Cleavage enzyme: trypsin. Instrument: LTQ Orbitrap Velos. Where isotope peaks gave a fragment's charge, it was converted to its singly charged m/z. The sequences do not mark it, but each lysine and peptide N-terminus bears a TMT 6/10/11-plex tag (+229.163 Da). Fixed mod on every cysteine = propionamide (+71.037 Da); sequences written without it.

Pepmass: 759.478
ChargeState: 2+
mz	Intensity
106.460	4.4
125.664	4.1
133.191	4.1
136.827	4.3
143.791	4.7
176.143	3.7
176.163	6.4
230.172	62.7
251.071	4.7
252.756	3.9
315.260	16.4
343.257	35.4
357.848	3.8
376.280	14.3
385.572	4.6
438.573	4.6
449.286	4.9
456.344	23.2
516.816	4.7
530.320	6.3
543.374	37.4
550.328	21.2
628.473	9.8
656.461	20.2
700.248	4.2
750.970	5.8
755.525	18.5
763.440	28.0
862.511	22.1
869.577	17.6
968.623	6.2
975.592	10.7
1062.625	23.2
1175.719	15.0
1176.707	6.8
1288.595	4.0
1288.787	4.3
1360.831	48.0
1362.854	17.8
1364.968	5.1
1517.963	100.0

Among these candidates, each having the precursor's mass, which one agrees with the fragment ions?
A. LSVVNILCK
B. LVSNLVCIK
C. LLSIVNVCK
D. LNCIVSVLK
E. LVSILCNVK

LLSIVNVCK, choice C.

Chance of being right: 0.99
Interpreted peaks: cleaved tag = 230.172 | a1 = 315.260 | b1 = 343.257 | y1 = 376.280 | b2 = 456.344 | b3 = 543.374 | y2 = 550.328 | b4 = 656.461 | parent-NH3++ = 750.970 | b5 = 755.525 | y4 = 763.440 | y5 = 862.511 | b6 = 869.577 | y6 = 975.592 | y7 = 1062.625 | y8 = 1175.719 | parent = 1517.963